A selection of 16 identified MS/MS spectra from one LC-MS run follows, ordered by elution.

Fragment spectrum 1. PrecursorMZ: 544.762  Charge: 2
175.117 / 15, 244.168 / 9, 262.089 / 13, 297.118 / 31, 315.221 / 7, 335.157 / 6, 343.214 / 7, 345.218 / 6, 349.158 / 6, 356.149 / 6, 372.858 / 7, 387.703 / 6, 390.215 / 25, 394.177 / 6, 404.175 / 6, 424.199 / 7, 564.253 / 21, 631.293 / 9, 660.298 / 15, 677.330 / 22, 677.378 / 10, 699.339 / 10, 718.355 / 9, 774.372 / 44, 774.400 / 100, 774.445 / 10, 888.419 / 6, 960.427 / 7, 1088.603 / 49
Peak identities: 774.40 = y6, 297.12 = b3-H2O, 390.22 = y3, 677.33 = y5, 564.25 = y4, 175.12 = y1, 394.18 = b4-H2O, 387.70 = y6++
Match: EGQPIC[+71.0371]SQR
Confidence: 0.90
Measured neutral mass: 1087.509 Da

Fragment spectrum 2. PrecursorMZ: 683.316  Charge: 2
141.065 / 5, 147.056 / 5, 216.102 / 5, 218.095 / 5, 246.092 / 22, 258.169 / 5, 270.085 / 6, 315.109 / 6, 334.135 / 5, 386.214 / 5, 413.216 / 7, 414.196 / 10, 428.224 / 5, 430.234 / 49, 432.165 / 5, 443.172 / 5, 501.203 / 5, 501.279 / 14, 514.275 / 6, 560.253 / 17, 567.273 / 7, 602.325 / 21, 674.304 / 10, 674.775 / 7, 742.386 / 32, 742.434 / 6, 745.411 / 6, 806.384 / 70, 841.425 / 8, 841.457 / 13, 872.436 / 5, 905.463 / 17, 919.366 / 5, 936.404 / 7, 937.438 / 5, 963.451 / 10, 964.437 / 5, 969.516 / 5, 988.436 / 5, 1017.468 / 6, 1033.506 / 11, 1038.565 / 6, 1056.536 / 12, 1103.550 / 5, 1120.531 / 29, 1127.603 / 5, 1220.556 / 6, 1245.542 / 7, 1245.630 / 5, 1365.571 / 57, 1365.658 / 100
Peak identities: 806.38 = y8, 430.23 = y4, 742.39 = y8-CH4SO, 1120.53 = y11, 246.09 = b2, 602.33 = y6, 560.25 = b5, 905.46 = y9, 501.28 = y5, 841.46 = y9-CH4SO, 1033.51 = y10, 674.30 = p-H2O++, 936.40 = b9, 413.22 = y4-NH3, 315.11 = b3-H2O, 969.52 = y10-CH4SO, 147.06 = a1, 218.10 = a2, 443.17 = b4-H2O, 919.37 = b9-NH3
Match: C[+71.0371]ASQVGM[+15.9949]TAPGTR
Confidence: 0.90
Measured neutral mass: 1364.617 Da

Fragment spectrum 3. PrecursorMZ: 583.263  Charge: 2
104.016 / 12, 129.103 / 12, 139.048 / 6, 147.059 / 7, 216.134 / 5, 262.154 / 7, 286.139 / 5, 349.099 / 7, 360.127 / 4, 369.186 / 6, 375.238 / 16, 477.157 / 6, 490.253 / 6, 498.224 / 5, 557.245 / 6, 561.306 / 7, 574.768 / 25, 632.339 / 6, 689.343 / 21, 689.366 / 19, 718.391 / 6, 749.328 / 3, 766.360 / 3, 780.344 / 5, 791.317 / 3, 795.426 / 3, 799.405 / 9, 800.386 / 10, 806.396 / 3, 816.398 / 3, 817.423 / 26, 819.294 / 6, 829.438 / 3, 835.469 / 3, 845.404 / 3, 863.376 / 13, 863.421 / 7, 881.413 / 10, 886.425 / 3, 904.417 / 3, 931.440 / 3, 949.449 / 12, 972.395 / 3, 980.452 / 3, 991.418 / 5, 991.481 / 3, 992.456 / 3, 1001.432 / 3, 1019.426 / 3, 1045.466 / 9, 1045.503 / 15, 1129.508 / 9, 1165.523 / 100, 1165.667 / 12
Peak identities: 1165.52 = p, 817.42 = y8, 689.37 = y7, 375.24 = y3, 800.39 = y8-NH3, 799.41 = y8-H2O, 147.06 = a1, 262.15 = y2, 349.10 = b2, 561.31 = y5, 477.16 = b3, 490.25 = y4, 632.34 = y6, 991.42 = b9, 991.48 = y9
Match: C[+71.0371]C[+71.0371]QGAADLSR
Confidence: 0.90
Measured neutral mass: 1164.511 Da

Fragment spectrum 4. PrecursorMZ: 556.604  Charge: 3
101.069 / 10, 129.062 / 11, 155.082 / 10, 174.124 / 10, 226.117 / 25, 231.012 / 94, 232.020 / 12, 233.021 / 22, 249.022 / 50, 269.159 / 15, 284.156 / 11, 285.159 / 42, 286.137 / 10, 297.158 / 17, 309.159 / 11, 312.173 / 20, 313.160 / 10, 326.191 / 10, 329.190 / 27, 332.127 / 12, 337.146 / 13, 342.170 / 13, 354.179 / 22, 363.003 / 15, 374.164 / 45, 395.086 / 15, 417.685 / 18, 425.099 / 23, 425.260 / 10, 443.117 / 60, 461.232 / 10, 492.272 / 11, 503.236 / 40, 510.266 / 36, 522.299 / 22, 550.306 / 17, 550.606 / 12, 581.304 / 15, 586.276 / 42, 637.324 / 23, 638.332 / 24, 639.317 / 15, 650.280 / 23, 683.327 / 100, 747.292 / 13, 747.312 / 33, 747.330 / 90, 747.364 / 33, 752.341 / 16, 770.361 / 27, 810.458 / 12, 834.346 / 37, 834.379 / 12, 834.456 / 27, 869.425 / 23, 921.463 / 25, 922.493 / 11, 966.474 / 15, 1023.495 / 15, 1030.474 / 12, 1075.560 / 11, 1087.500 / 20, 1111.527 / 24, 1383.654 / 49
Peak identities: 683.33 = y14-H2O++, 747.33 = y6, 1383.65 = y14, 374.16 = y6++, 285.16 = b3, 586.28 = y5-CH4SO, 503.24 = y4, 834.35 = y7, 510.27 = b6, 747.36 = y15-H2O++, 770.36 = y7-CH4SO, 329.19 = y3, 834.46 = b10, 226.12 = internal-QP, 921.46 = b11, 638.33 = b8, 869.43 = y8-CH4SO, 650.28 = y5, 354.18 = internal-QPGA, 1087.50 = y10, 417.69 = y7++, 297.16 = internal-PGAA, 581.30 = b7, 342.17 = y6-CH4SO++, 550.61 = p-H2O+++, 332.13 = internal-SPM[+15.9949], 1030.47 = y9, 101.07 = imm Q, 155.08 = internal-PG
Match: VGQPGAAGPVSPM[+15.9949]C[+71.0371]PGR
Confidence: 0.90
Measured neutral mass: 1666.790 Da

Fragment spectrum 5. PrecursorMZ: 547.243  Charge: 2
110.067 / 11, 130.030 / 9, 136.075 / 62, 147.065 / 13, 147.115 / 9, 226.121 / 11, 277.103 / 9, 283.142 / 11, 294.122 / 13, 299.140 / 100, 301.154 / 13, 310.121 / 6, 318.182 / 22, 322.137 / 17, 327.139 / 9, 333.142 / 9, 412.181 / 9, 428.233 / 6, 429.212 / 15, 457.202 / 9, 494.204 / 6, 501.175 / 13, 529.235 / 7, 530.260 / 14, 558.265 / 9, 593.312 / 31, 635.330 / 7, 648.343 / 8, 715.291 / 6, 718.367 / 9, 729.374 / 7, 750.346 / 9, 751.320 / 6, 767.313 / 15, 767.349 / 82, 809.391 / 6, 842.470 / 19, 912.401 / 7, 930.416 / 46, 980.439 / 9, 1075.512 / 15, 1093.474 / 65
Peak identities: 299.14 = a2, 136.08 = imm Y, 930.42 = y7, 593.31 = y5, 318.18 = y3, 429.21 = y4-NH3, 301.15 = y3-NH3, 147.12 = y1, 327.14 = b2, 457.20 = y7-NH3++, 428.23 = y4-H2O
Match: YYC[+71.0371]FQGNK
Confidence: 0.90
Measured neutral mass: 1092.471 Da

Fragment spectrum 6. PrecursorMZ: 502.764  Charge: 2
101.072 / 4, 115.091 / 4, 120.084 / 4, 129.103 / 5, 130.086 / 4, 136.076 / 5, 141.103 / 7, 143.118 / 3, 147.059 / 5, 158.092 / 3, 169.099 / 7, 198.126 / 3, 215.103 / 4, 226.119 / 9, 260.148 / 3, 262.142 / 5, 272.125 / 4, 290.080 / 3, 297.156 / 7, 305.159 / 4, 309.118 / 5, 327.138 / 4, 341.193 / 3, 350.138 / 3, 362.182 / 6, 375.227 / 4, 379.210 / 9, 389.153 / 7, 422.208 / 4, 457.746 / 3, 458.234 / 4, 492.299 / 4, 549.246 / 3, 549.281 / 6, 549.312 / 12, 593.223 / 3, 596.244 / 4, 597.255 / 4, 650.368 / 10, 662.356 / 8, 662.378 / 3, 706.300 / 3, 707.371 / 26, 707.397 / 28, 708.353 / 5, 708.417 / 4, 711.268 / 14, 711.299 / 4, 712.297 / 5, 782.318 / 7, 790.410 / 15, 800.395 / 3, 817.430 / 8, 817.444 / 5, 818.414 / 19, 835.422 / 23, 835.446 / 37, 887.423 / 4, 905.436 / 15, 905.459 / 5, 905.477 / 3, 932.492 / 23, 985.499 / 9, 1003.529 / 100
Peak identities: 905.44 = y8, 790.41 = y7, 662.36 = y5, 549.28 = y4, 262.14 = y2, 129.10 = y1-H2O, 887.42 = y8-H2O, 215.10 = b2, 272.13 = b3, 375.23 = y3, 130.09 = y1-NH3
Match: VDGALC[+71.0371]LDK
Confidence: 0.90
Measured neutral mass: 1003.513 Da

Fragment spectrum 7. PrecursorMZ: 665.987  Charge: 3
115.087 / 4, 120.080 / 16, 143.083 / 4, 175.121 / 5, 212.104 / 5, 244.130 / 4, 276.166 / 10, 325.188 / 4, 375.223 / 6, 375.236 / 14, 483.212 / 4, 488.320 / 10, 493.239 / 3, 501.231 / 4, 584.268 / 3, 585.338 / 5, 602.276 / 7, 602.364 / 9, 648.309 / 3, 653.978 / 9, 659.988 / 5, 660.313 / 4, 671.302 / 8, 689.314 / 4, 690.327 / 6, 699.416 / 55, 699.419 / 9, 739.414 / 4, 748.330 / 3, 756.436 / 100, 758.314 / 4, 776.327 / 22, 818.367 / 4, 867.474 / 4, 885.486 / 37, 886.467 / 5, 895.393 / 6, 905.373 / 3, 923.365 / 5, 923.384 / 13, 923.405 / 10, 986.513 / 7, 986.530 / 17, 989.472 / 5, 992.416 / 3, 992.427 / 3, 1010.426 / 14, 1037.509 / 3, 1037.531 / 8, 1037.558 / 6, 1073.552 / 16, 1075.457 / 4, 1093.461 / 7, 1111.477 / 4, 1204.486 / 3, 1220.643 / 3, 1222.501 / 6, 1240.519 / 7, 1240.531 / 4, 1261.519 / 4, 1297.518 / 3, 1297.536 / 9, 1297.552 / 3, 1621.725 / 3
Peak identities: 756.44 = y7, 699.42 = y6, 885.49 = y8, 776.33 = b7, 986.53 = y9, 120.08 = imm F, 1073.55 = y10, 1010.43 = b9, 375.24 = y3, 923.38 = b8, 276.17 = y2, 488.32 = y4, 602.36 = y5, 1297.54 = b12, 1240.52 = b11, 602.28 = b6, 1093.46 = b10-H2O, 1222.50 = b11-H2O, 212.10 = internal-PN, 659.99 = p-H2O+++, 175.12 = y1, 585.34 = y5-NH3, 739.41 = y7-NH3, 1111.48 = b10, 501.23 = b5, 867.47 = y8-H2O, 325.19 = internal-PNL, 115.09 = a2, 143.08 = b2, 660.31 = p-NH3+++, 758.31 = b7-H2O, 244.13 = internal-DK, 748.33 = a7, 1621.73 = b15, 905.37 = b8-H2O, 1220.64 = y11, 992.42 = b9-H2O, 584.27 = b6-H2O
Match: AADKDTC[+71.0371]FSTEGPNLVTR
Confidence: 0.90
Measured neutral mass: 1994.939 Da

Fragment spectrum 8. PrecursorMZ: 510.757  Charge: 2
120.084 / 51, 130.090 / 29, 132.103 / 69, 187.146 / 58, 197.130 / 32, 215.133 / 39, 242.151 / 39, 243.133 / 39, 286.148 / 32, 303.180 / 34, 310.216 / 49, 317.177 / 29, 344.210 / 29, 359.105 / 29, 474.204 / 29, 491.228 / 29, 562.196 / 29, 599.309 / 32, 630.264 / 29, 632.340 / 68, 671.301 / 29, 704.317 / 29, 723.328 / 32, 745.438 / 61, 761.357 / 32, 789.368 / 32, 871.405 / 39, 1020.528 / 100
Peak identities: 132.10 = y1, 187.15 = a2, 310.22 = b3-H2O, 242.15 = y2-H2O, 243.13 = y2-NH3, 871.41 = b8-H2O, 197.13 = b2-H2O, 761.36 = b7, 491.23 = y4, 317.18 = y3, 474.20 = y4-NH3, 704.32 = b6
Match: ITISDC[+71.0371]GQL
Confidence: 0.90
Measured neutral mass: 1019.499 Da

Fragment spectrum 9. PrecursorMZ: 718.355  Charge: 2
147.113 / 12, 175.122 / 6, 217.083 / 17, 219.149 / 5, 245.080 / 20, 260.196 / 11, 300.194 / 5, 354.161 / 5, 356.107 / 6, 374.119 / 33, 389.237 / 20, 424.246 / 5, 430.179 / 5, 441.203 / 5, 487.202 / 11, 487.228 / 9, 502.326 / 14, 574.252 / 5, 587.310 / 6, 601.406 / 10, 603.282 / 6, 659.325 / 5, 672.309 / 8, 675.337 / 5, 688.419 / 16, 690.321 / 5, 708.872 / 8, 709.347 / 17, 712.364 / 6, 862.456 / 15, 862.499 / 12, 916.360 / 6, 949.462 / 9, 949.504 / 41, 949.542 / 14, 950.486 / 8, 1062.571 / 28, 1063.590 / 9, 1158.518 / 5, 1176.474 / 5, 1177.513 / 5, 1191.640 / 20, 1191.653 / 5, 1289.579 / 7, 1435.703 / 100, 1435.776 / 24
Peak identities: 1435.70 = p, 949.50 = y8, 374.12 = b3, 1062.57 = y9, 245.08 = b2, 389.24 = y3, 1191.64 = y10, 217.08 = a2, 709.35 = p-H2O++, 688.42 = y6, 862.46 = y7, 502.33 = y4, 147.11 = y1, 260.20 = y2, 487.20 = b4, 1289.58 = b11, 587.31 = y10-H2O++, 356.11 = b3-H2O, 916.36 = b8-H2O, 300.19 = internal-SVL, 1158.52 = b10-H2O
Match: DEELSC[+71.0371]SVLELK
Confidence: 0.90
Measured neutral mass: 1434.695 Da

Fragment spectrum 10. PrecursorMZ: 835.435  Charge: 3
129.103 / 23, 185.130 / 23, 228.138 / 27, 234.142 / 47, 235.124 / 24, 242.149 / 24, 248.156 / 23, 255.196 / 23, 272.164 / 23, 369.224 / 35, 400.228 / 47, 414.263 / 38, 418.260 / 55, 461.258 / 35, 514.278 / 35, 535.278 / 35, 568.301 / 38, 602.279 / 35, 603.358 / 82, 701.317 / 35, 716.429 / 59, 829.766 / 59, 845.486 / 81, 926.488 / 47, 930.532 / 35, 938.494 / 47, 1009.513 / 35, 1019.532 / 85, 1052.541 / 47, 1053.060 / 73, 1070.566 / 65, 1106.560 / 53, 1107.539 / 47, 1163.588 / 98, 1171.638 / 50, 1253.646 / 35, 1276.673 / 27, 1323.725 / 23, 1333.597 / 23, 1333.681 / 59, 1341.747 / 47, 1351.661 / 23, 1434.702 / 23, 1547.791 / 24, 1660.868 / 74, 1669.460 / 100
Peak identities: 1163.59 = y11, 1019.53 = y9, 603.36 = y6, 845.49 = y8, 1070.57 = b10, 1333.68 = y13, 716.43 = y7, 829.77 = p-NH3+++, 418.26 = y4, 1106.56 = y10, 1171.64 = b11, 234.14 = y2, 1341.75 = b13, 1276.67 = y12, 1547.79 = y15, 129.10 = y1-H2O, 185.13 = internal-IA, 272.16 = internal-TGI, 1323.73 = b13-H2O, 1434.70 = y14
Match: IKEEGTGIELTGIGSC[+71.0371]EIANALSK
Confidence: 0.90
Measured neutral mass: 2503.283 Da

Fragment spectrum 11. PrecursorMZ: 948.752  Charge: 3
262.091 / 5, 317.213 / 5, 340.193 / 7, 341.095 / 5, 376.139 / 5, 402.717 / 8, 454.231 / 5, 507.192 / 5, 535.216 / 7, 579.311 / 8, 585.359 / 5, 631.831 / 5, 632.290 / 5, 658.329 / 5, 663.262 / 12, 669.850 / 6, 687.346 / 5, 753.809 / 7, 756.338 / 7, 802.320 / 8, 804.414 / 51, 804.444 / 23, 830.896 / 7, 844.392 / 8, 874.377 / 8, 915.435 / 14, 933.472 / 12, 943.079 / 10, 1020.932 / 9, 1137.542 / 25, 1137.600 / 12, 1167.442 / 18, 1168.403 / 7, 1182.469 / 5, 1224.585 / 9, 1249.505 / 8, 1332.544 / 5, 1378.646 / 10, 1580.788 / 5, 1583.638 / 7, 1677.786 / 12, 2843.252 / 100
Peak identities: 804.41 = y8, 1137.54 = y11, 1167.44 = b10, 663.26 = b5, 933.47 = y9, 1677.79 = y16, 943.08 = p-NH3+++, 1224.59 = y12, 402.72 = y8++, 579.31 = y5, 830.90 = y16-NH3++, 1580.79 = y15, 317.21 = y3, 262.09 = b2, 454.23 = internal-NPLE
Match: NM[+15.9949]NC[+71.0371]IEM[+15.9949]GGNPLENSGFEPGAFDGLK
Confidence: 0.90
Measured neutral mass: 2843.234 Da

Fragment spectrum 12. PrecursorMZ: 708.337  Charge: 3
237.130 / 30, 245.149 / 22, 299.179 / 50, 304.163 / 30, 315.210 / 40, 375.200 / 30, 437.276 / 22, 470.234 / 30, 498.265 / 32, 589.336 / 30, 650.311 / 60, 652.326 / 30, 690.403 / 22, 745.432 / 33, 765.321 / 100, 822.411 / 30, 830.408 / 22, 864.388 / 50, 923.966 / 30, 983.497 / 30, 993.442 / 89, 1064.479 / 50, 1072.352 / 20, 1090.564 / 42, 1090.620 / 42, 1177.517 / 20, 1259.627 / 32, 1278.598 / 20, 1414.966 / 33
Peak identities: 765.32 = y6, 993.44 = y8, 864.39 = y7, 1064.48 = y9, 1259.63 = b12, 304.16 = y2, 375.20 = y3, 923.97 = y17++, 1278.60 = y11
Match: EFPGLSDVTIAEVDC[+71.0371]TAER
Confidence: 0.90
Measured neutral mass: 2121.989 Da

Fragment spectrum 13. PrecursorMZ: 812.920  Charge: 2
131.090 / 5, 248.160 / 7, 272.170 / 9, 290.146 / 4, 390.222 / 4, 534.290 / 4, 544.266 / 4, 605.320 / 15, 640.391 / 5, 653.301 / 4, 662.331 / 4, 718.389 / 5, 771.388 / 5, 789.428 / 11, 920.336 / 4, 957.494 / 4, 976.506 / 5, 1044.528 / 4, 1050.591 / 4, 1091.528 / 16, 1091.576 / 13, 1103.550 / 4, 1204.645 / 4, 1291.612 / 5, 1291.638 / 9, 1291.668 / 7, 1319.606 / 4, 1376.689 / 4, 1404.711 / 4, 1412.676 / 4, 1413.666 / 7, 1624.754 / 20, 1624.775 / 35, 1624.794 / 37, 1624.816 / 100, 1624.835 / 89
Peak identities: 1624.82 = p, 1091.53 = y9, 605.32 = y5, 789.43 = y7, 1291.67 = y11, 248.16 = y2, 718.39 = y6, 1204.65 = y10, 534.29 = b5
Match: YGISLC[+71.0371]QAILDETK
Confidence: 0.90
Measured neutral mass: 1623.825 Da

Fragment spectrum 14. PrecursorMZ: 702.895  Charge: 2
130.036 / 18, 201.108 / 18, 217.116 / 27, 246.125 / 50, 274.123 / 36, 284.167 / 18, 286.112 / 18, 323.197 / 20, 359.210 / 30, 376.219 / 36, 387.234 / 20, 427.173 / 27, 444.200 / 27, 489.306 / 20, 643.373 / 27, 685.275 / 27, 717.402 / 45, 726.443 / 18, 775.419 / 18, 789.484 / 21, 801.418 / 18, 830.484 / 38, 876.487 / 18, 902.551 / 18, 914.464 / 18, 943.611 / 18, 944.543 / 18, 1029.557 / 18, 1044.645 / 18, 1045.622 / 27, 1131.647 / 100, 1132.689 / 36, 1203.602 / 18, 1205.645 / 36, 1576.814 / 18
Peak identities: 1131.65 = y10, 246.13 = a2, 717.40 = y6, 830.48 = y7, 274.12 = b2, 376.22 = y3, 359.21 = y6++, 444.20 = b4-H2O, 489.31 = y4, 1029.56 = b9, 1044.65 = y9
Match: C[+71.0371]VSTLLDLIQTK
Confidence: 0.90
Measured neutral mass: 1403.775 Da

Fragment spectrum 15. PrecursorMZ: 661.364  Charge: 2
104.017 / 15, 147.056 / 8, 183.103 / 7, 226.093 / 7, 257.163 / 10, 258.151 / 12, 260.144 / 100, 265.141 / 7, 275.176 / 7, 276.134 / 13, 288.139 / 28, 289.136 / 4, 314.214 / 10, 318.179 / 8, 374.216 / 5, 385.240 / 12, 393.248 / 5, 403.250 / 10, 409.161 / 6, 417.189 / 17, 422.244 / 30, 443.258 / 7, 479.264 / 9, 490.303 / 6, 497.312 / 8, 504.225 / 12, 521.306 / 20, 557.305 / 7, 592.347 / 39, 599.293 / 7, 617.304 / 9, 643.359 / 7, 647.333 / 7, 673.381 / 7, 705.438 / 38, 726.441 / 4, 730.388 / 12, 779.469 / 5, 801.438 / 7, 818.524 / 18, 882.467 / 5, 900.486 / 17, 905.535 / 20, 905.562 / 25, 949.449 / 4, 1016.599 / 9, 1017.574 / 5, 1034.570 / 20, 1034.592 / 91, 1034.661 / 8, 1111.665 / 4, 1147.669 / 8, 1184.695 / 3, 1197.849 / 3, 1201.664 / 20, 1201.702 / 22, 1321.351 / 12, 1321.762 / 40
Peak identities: 260.14 = a2, 1034.59 = y9, 592.35 = y5, 705.44 = y6, 422.24 = y3, 288.14 = b2, 521.31 = y4, 905.54 = y8, 818.52 = y7, 900.49 = b8, 276.13 = internal-FQ, 730.39 = b6, 257.16 = y2-H2O, 617.30 = b5, 147.06 = a1, 1147.67 = y10, 599.29 = b5-H2O, 275.18 = y2, 882.47 = b8-H2O, 1017.57 = y9-NH3
Match: C[+71.0371]IESLIAVFQK
Confidence: 0.90
Measured neutral mass: 1320.713 Da

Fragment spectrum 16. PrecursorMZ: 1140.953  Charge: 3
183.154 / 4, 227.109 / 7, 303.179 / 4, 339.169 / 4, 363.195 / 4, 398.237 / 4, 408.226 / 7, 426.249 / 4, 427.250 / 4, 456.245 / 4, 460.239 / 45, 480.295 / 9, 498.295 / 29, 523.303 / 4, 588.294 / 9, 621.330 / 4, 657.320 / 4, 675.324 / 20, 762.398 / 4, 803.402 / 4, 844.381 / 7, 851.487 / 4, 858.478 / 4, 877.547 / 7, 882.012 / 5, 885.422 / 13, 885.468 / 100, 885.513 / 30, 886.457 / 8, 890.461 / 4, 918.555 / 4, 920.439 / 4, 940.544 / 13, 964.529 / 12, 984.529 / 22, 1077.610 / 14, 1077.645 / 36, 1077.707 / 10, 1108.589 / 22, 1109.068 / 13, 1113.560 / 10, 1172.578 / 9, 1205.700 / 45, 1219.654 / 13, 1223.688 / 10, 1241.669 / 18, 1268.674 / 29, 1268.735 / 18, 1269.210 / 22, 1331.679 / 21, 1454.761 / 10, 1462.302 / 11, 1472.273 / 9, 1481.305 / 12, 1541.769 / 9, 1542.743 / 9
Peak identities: 885.47 = y8, 460.24 = y4, 1205.70 = b11, 1077.65 = b10, 498.30 = b5, 984.53 = y9, 1108.59 = y21++, 675.32 = y6, 964.53 = b9, 1462.30 = y27++, 1113.56 = y10, 1454.76 = y14, 588.29 = y5, 1541.77 = y15, 621.33 = y11++, 657.32 = y6-H2O, 456.25 = internal-VQEV, 762.40 = y15-H2O++
Match: SLPSLPQQLIQPLTTYVSGGVQEVPLSQPESK
Confidence: 0.90
Mods: none; Measured neutral mass: 3419.837 Da

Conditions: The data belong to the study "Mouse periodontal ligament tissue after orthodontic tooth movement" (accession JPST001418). Biological source: Mus musculus. The study profiles the extracellular matrix proteome of mouse molar periodontal ligament and how it changes under mechanical loading. Orthodontic tooth movement was induced with a coil spring for 14 days, the contralateral molar served as control, and the mesial (compression) and distal (tension) sides of the ligament were laser-microdissected and analysed separately. Protein cleavage by trypsin. Note that the instrument was TripleTOF 5600.